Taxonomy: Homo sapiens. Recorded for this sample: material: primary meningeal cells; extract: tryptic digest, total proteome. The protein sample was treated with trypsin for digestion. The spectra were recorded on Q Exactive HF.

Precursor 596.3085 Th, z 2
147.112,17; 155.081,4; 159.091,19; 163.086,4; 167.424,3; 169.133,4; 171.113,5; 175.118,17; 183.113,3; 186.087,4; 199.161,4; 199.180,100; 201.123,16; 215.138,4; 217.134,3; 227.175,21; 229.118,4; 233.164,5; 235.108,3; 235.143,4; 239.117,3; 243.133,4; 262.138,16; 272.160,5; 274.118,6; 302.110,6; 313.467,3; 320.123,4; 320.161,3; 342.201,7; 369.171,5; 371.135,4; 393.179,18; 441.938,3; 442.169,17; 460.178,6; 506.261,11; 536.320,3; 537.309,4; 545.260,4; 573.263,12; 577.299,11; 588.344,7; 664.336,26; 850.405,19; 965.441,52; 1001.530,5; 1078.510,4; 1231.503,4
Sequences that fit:
  LIDWSALMDK [99%]
Precursor error: +1.6 ppm | Matched intensity: 70% | Bond coverage: 9 of 9 | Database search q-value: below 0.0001 | Protein match: Serine/threonine-protein kinase N2 (PKN2, Q16513) | Location: 918-927 | Protein's organism: Homo sapiens
Annotated peaks: 147.112 is y1; 262.138 is y2; 393.179 is y3; 506.261 is y4; 577.299 is y5; 664.336 is y6; 850.405 is y7; 965.441 is y8; 1078.510 is y9; 227.175 is b2; 342.201 is b3; 199.180 is a2; 201.123 is internal-ID-CO; 229.118 is internal-ID; 272.160 is internal-SAL; 274.118 is internal-WS; 302.110 is internal-DW; 460.178 is internal-DWSA; 159.091 is imm W